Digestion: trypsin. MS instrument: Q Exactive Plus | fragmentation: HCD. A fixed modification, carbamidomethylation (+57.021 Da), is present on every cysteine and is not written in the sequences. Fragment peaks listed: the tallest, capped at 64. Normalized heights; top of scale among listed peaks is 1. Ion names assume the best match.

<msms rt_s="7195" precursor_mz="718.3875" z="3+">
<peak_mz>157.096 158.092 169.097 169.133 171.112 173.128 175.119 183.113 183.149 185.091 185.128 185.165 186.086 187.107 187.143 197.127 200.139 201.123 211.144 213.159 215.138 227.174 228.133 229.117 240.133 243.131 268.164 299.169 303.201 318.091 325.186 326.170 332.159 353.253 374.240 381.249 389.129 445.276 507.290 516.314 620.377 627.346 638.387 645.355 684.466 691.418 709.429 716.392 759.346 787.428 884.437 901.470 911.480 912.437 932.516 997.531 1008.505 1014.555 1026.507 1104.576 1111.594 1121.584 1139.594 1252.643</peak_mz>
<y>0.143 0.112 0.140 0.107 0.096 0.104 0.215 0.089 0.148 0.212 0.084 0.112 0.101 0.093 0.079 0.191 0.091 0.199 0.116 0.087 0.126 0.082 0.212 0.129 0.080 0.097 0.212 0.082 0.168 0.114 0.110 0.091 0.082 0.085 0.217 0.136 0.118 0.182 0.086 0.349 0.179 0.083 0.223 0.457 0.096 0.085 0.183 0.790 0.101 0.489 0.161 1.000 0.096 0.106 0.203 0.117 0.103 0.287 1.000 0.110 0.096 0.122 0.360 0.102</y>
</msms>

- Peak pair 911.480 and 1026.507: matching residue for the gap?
  The step is 115.027; aspartate (D) has residue mass 115.027 and matches it.

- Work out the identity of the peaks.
  internal-GV: 157.096
internal-NA-28: 158.092
b2: 169.097
internal-PV-28: 169.133
internal-IG: 171.112
internal-SI-28: 173.128
internal-SI-18: 183.113
internal-IA: 185.128
internal-VI-28: 185.165
internal-NA: 186.086
internal-PV: 197.127
internal-IN-28: 200.139
internal-SI: 201.123
internal-VI: 213.159
internal-II: 227.174
internal-IN: 228.133
internal-DI: 229.117
b3: 268.164
internal-INA: 299.169
y3: 303.201
internal-SDD: 318.091
a4: 353.253
y4: 374.240
b4: 381.249
internal-ASDD: 389.129
y5: 445.276
b6-18: 507.290
y6: 516.314
b7-18: 620.377
y7-18: 627.346
b7: 638.387
y7: 645.355
b8-18: 691.418
b8: 709.429
y8: 716.392
y9: 787.428
y10-17: 884.437
y10: 901.470
b10: 911.480
y11-17: 997.531
b11-18: 1008.505
y11: 1014.555
b11: 1026.507
a12: 1111.594
b12-18: 1121.584
b12: 1139.594

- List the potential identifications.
  APVIGSIASDDIINAAEAAAGVK
Certainty: confident

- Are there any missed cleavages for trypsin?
  Count: 0.

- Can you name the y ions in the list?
  y3, y4, y5, y6, y7, y8, y9, y10 and y11.